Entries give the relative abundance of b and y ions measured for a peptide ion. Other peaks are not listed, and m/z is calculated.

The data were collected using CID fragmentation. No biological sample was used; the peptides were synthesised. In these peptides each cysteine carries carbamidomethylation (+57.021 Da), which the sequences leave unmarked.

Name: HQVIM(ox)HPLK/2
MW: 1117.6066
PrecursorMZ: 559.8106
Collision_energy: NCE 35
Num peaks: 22
247.6579 6 y4^2
266.1248 30 b2
313.1600 1 b5^2
321.1756 2 y5^2
357.2496 24 y3
365.1932 11 b3
377.7177 3 y6^2
381.6894 5 b6^2
427.2519 8 y7^2
430.2158 12 b7^2
478.2773 19 b4
486.7578 50 b8^2
491.2811 41 y8^2
494.3085 10 y4
625.3126 8 b5
641.3439 7 y5
754.4280 34 y6
762.3716 30 b6
853.4964 100 y7
859.4243 5 b7
972.5084 8 b8
981.5550 25 y8

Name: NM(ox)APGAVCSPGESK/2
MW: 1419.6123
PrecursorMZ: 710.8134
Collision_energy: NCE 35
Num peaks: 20
234.1448 2 y2
262.0856 19 b2
333.1227 19 b3
517.2617 13 y5
544.7557 15 y11^2
558.2341 5 b6
580.2742 12 y12^2
604.2937 10 y6
653.7919 4 y13^2
657.3025 9 b7
764.3243 19 y7
817.3331 5 b8
863.3928 15 y8
904.3652 7 b9
934.4299 3 y9
991.4513 5 y10
1088.5040 100 y11
1159.5413 23 y12
1187.4819 4 b12
1274.5140 1 b13

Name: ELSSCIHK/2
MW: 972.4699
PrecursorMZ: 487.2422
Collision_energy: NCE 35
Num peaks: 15
147.1128 9 y1
243.1339 14 b2
284.1717 14 y2
322.6629 5 y5^2
330.1660 2 b3
366.1789 39 y6^2
397.2558 6 y3
414.1895 2 b7^2
422.7209 17 y7^2
557.2864 10 y4
644.3185 21 y5
690.3127 2 b6
731.3505 100 y6
827.3716 26 b7
844.4346 1 y7

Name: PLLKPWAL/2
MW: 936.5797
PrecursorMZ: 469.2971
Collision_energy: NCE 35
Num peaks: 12
203.1390 5 y2
211.1441 34 b2
324.2282 13 b3
368.2312 3 b6^2
403.7498 81 b7^2
452.3231 9 b4
486.2711 17 y4
614.3661 19 y5
727.4501 100 y6
735.4552 11 b6
806.4923 28 b7
840.5342 15 y7

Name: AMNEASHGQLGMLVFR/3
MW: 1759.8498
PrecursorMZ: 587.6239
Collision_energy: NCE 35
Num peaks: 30
175.1190 2 y1
203.0849 4 b2
317.1278 1 b3
322.1874 6 y2
333.1938 2 y5^2
418.2466 4 y7^2
421.2558 17 y3
446.1704 4 b4
463.6929 8 b9^2
510.7866 3 y9^2
517.2075 2 b5
520.2349 19 b10^2
534.3398 17 y4
548.7457 12 b11^2
579.3160 5 y10^2
614.2659 14 b12^2
622.8320 8 y11^2
658.3506 14 y12^2
665.3803 9 y5
670.8079 18 b13^2
720.3421 7 b14^2
722.4018 35 y6
779.8934 100 y14^2
793.8763 1 b15^2
835.4858 6 y7
845.4136 2 y15^2
926.3785 5 b9
1039.4625 1 b10
1096.4840 2 b11
1227.5245 1 b12

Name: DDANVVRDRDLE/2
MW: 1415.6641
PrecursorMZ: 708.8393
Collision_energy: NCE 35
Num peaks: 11
515.2096 3 b5
521.2573 11 b9^2
532.2725 14 y4
558.2938 2 y9^2
578.7707 59 b10^2
593.8124 100 y10^2
635.3127 5 b11^2
647.2995 3 y5
651.3259 52 y11^2
770.3792 4 b7
885.4061 19 b8

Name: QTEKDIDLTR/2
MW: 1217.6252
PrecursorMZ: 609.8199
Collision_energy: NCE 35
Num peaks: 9
389.2507 100 y3
430.7455 20 y7^2
504.2776 40 y4
545.7906 20 y9^2
602.2780 40 b5
617.3617 40 y5
732.3887 60 y6
830.3890 20 b7
860.4836 20 y7

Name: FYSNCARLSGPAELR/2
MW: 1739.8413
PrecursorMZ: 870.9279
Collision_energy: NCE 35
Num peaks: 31
288.2030 41 y2
311.1390 4 b2
398.1711 3 b3
417.2456 3 y3
421.7402 1 y8^2
450.1951 1 b7^2
488.2827 2 y4
499.7907 3 y9^2
512.2140 3 b4
535.3093 5 y10^2
585.3355 14 y5
615.3246 5 y11^2
627.2902 3 b11^2
642.3569 25 y6
662.8088 1 b12^2
672.2446 6 b5
715.8621 4 y13^2
727.3301 3 b13^2
729.3890 30 y7
743.2817 6 b6
783.8721 1 b14^2
797.3937 3 y14^2
842.4730 34 y8
899.3829 16 b7
1012.4669 7 b8
1069.6113 1 y10
1099.4989 12 b9
1156.5204 12 b10
1324.6102 8 b12
1453.6528 100 b13
1566.7369 18 b14

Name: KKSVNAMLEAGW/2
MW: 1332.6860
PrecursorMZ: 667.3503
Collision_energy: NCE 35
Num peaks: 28
205.0972 20 y1
257.1972 7 b2
262.1186 42 y2
314.6925 8 b6^2
333.1557 25 y3
344.2292 2 b3
380.2127 1 b7^2
436.7548 3 b8^2
443.2976 14 b4
462.1983 16 y4
501.2761 19 b9^2
536.7946 36 b10^2
557.3406 25 b5
565.3054 49 b11^2
575.2824 28 y5
603.3028 5 y11^2
628.3777 36 b6
706.3229 14 y6
759.4182 58 b7
777.3600 10 y7
872.5023 70 b8
891.4029 9 y8
990.4713 2 y9
1001.5448 100 b9
1072.5819 77 b10
1077.5034 3 y10
1129.6034 51 b11
1205.5983 10 y11